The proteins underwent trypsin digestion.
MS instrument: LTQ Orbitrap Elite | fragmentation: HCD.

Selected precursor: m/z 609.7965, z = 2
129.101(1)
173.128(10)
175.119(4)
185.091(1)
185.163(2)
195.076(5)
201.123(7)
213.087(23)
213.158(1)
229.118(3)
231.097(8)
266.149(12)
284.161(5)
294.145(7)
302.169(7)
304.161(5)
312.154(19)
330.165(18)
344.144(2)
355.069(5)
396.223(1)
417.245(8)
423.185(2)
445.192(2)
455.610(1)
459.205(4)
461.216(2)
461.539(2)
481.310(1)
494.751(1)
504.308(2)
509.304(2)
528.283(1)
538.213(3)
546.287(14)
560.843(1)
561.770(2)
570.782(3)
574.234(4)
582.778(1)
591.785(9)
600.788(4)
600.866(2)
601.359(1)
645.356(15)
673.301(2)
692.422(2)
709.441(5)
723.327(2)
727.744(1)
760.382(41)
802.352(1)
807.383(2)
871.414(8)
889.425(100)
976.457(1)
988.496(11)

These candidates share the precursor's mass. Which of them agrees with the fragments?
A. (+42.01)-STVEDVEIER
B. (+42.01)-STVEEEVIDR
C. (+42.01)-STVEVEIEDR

(+42.01)-STVEDVEIER, candidate A. Matching b and y ions: 15 for A, 8 for B and 8 for C.

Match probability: 99%
Annotation: TV-CO internal = 173.128, y1 = 175.119, TV internal = 201.123, b2-H2O = 213.087, VE internal = 229.118, b2 = 231.097, a3 = 302.169, y2 = 304.161, b3-H2O = 312.154, b3 = 330.165, VED internal = 344.144, y3 = 417.245, TVED internal = 445.192, b4 = 459.205, y8 2+ = 494.751, y4 = 546.287, b5 = 574.234, p-H2O 2+ = 600.788, y5 = 645.356, b6 = 673.301, y6 = 760.382, b7 = 802.352, y7-H2O = 871.414, y7 = 889.425, y8 = 988.496